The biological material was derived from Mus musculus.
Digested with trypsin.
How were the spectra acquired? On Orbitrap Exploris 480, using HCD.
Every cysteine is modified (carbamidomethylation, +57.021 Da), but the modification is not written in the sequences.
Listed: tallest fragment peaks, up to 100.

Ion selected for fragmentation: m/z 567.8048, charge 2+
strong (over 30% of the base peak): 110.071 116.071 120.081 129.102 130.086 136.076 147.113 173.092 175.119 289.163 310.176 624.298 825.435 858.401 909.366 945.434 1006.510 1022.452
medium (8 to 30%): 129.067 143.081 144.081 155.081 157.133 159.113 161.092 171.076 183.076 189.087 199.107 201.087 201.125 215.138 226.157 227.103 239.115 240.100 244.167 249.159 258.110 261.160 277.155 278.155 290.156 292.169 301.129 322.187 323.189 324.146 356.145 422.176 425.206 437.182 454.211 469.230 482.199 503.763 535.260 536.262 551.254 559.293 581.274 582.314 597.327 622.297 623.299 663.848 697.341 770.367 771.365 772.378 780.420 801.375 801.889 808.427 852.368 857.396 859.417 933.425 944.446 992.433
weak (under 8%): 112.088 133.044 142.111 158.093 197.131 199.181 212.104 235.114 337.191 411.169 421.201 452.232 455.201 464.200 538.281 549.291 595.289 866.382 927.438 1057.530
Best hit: KPEELIDYK [very high, 99%]
Modifications: none
Elemental formula: C52H83N11O17
Precursor error: -1.6 ppm
Explained intensity: 32%
Bond coverage: 7 of 8
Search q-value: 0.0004
Neutral mass: 1133.595 Da
Specificity: one end was not made by the enzyme
Identified fragments: 129.102 y1-H2O, 130.086 y1-NH3, 136.076 immonium Y, 147.113 y1, 226.157 b2, 290.156 b5-H2O^2, 292.169 y2-H2O, 310.176 y2, 337.191 b3-H2O, 356.145 internal-PEE, 425.206 y3, 469.230 internal-PEEL, 503.763 y8^2, 538.281 y4, 559.293 precursor-NH3^2, 582.314 internal-PEELI, 597.327 b5, 697.341 internal-PEELID, 780.420 y6, 825.435 b7, 1006.510 y8